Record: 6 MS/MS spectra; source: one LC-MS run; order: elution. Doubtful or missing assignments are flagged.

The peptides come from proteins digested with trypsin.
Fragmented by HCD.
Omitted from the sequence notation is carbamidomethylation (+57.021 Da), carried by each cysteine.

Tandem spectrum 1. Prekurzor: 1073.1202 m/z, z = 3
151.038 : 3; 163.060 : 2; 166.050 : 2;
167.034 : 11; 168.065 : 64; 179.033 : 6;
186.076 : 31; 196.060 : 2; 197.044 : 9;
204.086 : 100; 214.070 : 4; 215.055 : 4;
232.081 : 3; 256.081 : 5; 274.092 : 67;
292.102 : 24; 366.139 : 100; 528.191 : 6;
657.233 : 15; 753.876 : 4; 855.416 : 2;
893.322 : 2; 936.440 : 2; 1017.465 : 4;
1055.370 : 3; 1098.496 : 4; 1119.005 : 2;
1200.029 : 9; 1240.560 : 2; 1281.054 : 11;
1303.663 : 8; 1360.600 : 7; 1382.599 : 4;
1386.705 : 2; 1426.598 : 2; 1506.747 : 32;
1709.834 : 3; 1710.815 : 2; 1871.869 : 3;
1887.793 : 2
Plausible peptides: none found

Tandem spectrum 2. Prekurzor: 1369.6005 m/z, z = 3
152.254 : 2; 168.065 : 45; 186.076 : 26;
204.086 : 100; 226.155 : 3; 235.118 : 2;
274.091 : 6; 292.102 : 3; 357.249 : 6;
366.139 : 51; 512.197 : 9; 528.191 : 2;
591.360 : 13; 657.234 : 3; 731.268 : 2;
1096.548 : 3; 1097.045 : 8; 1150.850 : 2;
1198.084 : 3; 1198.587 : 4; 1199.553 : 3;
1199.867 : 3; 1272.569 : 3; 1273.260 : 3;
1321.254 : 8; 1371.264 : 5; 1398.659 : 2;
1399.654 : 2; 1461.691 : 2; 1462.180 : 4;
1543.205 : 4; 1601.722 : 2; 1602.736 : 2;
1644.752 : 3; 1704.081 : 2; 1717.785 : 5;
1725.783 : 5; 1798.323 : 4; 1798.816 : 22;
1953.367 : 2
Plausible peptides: unidentified

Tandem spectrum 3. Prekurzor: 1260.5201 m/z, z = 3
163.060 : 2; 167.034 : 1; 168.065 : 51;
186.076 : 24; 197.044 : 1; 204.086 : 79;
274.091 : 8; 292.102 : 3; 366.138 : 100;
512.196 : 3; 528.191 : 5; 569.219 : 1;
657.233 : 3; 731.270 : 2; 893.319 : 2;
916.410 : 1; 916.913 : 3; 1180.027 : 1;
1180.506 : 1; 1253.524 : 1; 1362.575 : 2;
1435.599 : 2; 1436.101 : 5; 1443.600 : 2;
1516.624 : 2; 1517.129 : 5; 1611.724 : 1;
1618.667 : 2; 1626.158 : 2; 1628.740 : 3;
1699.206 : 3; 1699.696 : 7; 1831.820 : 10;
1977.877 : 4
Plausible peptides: unassigned

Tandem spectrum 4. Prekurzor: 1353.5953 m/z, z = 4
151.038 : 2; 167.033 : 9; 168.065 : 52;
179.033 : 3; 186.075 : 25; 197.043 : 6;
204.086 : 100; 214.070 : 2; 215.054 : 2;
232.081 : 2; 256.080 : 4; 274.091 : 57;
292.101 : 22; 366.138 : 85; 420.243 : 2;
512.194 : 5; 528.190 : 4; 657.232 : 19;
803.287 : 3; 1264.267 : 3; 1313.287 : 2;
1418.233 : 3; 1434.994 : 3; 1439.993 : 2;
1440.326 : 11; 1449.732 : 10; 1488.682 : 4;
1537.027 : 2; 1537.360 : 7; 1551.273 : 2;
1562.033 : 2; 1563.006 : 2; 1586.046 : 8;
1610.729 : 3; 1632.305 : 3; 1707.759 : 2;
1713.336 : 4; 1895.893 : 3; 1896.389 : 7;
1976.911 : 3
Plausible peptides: unassigned

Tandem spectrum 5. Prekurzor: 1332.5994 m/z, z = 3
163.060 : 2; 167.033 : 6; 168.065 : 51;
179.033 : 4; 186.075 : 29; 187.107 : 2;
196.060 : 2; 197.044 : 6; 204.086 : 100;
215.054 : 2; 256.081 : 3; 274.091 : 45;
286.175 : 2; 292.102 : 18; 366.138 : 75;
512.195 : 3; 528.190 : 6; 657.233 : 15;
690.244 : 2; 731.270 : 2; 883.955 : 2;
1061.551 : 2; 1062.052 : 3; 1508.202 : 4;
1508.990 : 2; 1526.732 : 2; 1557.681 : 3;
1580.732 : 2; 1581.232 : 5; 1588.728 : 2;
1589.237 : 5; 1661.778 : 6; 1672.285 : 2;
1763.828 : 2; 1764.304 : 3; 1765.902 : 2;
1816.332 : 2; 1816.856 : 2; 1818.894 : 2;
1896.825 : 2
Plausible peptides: unknown

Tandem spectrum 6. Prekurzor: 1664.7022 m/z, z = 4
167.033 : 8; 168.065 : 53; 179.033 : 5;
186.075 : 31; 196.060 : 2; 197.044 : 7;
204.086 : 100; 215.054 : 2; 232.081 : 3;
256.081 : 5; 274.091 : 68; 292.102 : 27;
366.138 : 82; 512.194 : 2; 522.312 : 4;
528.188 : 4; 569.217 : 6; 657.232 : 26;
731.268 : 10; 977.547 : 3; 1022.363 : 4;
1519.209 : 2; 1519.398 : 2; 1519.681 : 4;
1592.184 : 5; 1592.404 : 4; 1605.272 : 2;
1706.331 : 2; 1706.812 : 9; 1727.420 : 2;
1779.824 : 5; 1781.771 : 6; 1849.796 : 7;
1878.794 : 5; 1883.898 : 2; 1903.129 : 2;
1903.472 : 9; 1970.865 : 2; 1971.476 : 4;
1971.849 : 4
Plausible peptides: unknown